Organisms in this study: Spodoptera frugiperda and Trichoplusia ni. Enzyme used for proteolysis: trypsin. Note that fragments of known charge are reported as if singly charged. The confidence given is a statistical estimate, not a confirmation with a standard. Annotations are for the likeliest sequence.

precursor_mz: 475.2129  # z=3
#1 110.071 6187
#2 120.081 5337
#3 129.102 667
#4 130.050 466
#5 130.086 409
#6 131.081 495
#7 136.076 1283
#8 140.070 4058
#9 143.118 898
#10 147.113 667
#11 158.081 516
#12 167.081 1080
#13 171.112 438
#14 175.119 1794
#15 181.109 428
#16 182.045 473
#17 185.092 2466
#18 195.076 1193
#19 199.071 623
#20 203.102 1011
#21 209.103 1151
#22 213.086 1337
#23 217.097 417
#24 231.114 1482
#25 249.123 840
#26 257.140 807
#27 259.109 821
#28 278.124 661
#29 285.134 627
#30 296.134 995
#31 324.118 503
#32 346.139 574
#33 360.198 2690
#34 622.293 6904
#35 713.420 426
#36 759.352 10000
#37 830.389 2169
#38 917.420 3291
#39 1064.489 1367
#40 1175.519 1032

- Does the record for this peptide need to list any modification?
  Modifications to report: none.

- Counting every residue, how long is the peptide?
  12 residues in total.

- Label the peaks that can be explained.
  imm H 110.071
imm F 120.081
y1 175.119
internal AH-CO 181.109
a2 203.102
internal AH 209.103
b2-H2O 213.086
internal HF-CO 257.140
internal SAH-H2O 278.124
internal HF 285.134
internal SAH 296.134
y3 360.198
y5 622.293
y6 759.352
y7 830.389
y8 917.420
y9 1064.489
y10-H2O 1175.519

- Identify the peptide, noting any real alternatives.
  1. ETEFSAHFDNAR (prob. 0.99)